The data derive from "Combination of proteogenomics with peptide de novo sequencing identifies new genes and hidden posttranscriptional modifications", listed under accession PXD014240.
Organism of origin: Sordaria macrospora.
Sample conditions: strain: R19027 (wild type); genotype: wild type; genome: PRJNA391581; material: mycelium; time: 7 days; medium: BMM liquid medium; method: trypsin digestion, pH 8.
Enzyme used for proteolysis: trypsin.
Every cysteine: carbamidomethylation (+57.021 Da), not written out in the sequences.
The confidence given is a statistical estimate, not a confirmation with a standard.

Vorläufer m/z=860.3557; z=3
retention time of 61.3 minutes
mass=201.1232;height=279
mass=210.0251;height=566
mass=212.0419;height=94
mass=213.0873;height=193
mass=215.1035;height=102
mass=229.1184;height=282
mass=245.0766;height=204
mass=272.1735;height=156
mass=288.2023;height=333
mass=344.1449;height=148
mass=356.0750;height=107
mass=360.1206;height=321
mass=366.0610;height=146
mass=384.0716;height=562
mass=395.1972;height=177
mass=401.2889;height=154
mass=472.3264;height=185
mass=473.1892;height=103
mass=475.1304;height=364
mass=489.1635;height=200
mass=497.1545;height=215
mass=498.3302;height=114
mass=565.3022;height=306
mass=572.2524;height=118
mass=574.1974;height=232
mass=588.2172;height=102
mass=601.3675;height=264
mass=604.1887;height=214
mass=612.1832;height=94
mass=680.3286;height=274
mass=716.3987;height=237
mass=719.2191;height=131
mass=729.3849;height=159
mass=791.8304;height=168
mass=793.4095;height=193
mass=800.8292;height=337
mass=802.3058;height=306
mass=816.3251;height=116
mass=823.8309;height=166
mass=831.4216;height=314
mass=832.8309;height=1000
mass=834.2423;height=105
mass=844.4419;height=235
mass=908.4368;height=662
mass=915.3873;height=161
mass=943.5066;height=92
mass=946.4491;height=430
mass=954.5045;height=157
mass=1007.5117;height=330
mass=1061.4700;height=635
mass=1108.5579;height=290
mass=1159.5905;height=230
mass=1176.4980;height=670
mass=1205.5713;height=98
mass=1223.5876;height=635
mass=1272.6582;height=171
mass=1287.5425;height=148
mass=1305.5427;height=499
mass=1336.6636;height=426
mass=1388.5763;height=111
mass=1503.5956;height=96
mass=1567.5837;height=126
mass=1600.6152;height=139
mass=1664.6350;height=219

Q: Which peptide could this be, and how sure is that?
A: EVVDEDDIPDM(+15.99)EDDDDDEAIIR
Confidence: near certain
Alternative assignments: none close

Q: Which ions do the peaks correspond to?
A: y14 2+ at 832.8309 | y10 at 1176.4980 | y9 at 1061.4700 | y11 at 1305.5427 | y8 at 946.4491 | internal DEDD at 475.1304 | y14-CH4SO 2+ at 800.8292 | y2 at 288.2023 | internal PDM(+15.99) at 360.1206 | y7 at 831.4216 | b7 at 802.3058 | b2 at 229.1184 | a2 at 201.1232 | y5 at 601.3675 | y6 at 716.3987 | y14 at 1664.6350 | internal PDM(+15.99)ED at 604.1887 | internal PDM(+15.99)E at 489.1635 | y4 at 472.3264 | y14-H2O 2+ at 823.8309 | b8 at 915.3873 | y3 at 401.2889 | internal VDE at 344.1449 | y11-H2O at 1287.5425 | internal PDM(+15.99)EDD at 719.2191 | y13 at 1567.5837 | b5 at 572.2524 | y12-CH4SO at 1388.5763 | internal EDDI at 473.1892 | y13-CH4SO at 1503.5956

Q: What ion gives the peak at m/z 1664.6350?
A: The ion at m/z 1664.6350 is y14, corresponding to the last 14 residues (PDMEDDDDDEAIIR), charge 1+.

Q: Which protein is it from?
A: Autophagy-related protein 3 (SMACR_05399, A0A8S8ZMV5), residues 139 to 160.

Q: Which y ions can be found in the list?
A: y2, y3, y4, y5, y6, y7, y8, y9, y10, y11, y13 and y14.

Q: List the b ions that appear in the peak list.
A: b2, b5, b7 and b8.